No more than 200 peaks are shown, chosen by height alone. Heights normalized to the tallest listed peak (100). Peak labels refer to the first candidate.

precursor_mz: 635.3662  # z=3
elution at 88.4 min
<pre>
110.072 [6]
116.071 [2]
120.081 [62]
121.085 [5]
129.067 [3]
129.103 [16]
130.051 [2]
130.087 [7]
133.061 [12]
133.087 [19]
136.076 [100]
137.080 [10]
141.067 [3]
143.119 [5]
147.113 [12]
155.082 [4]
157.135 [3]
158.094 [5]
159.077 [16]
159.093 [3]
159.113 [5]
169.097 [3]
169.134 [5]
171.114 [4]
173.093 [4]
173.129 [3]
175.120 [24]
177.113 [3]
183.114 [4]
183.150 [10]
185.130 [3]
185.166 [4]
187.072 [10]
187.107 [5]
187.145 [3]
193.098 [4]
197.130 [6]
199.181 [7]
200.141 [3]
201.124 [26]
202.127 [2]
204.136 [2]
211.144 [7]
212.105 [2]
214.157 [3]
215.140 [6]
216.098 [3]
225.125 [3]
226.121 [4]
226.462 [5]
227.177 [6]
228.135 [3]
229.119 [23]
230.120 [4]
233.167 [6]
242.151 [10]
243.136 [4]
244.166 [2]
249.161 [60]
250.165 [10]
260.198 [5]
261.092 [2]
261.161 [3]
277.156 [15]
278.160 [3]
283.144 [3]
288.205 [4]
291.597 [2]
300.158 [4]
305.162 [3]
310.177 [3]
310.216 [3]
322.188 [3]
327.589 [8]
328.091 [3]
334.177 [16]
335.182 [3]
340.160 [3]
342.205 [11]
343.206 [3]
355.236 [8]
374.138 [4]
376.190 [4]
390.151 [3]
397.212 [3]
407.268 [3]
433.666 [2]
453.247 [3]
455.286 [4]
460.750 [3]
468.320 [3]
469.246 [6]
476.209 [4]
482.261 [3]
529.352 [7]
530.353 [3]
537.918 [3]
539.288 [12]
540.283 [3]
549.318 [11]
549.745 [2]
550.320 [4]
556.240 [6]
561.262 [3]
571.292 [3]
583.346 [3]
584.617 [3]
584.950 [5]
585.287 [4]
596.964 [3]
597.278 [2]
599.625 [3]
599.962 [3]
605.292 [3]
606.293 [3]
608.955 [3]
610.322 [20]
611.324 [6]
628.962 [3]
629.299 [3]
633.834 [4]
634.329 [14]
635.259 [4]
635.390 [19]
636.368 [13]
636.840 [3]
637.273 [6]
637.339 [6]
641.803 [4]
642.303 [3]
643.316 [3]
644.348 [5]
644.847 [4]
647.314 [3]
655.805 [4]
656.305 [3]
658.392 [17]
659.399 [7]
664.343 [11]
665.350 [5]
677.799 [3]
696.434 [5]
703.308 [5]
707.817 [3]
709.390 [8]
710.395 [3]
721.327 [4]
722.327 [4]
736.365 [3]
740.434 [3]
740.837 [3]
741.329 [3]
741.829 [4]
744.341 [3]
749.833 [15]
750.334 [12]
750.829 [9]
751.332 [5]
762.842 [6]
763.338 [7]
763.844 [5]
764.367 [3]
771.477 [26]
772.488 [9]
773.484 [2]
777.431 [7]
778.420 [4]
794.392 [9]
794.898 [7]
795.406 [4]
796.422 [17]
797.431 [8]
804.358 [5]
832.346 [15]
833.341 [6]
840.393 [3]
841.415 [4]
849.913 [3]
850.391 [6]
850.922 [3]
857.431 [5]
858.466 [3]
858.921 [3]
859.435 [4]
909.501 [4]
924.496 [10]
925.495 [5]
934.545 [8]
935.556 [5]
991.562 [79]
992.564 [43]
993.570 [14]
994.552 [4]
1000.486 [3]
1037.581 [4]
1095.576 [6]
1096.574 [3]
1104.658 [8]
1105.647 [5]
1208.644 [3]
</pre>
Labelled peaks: 147.113 y1 +K, 310.177 y2 +Y, 482.261 y4 +AT, 539.288 y5 +G, 610.322 y6 +A, 709.390 y7 +V, 796.422 y8 +S, 909.501 y9 +I, 1095.576 y11 +GE, 1208.644 y12 +I, 229.119 b2 +DL, 342.205 b3 +I, 455.286 b4 +L, 583.346 b5 +Q, 696.434 b6 +I, 129.103 y1-H2O, 130.087 y1-NH3, 778.420 y8-H2O, 201.124 a2, 228.135 internal-VAG, 300.158 internal-IGE, 355.236 internal-ILQ, 468.320 internal-LILQ, 136.076 imm Y, 137.080 imm Y 13C, 202.127 a2 13C, 230.120 b2 13C, 343.206 b3 13C, 611.324 y6 13C, 710.395 y7 13C, 797.431 y8 13C, 1096.574 y11 13C
Interpretation: DLILQIIGEISVAGATYK (0.90)
Modifications: none; Chemical formula: C87H146N20O27; Calculated mass: 1903.0666 Da; Intensity explained: 23%; Bonds covered: 14 of 17; Observed mass: 1903.077 Da; Residues the ladder does not order: D1-L2, G8-E9, A15-T16
Probably mixed in: YLGYLEQLLR/2 at m/z 634.36, with 175.120 y1, 277.156 b2, 288.205 y2, 334.177 b3, 529.352 y4, 658.392 y5, 771.477 y6, 934.545 y7, 991.562 y8

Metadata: Digest: trypsin. Note that fragmentation was by HCD.